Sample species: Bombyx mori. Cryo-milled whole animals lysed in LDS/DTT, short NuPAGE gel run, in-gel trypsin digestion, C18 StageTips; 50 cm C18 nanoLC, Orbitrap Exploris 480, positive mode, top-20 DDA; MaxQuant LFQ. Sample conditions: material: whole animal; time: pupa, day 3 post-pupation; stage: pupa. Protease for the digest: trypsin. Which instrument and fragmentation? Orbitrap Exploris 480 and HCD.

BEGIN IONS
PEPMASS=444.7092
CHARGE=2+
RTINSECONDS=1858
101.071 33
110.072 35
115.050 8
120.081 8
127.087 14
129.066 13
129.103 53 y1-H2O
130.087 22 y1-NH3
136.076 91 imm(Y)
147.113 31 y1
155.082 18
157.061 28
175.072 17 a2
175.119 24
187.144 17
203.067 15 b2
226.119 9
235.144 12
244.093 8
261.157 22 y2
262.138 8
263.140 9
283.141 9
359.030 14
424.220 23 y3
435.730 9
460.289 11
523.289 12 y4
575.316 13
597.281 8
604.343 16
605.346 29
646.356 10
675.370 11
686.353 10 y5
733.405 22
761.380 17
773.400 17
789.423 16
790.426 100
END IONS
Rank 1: SDYVYNK
Reliability: 0.99
Not ruled out: none close
Modifications: none
Formula: C40H57N9O14
Calculated mass: 887.4025 Da
Intensity explained: 35%
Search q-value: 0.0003
Protein: Immulectin (692630, Q7Z1E5)
Location: 27-33
Organism: Bombyx mori
Stretches of unproven order: S1-D2
Looks chimeric with: GADADVSVR (2+, m/z 445.22): b2 129.066, y1 175.119, b3 244.093, y4 460.289, y5 575.316, y6 646.356, y7 761.380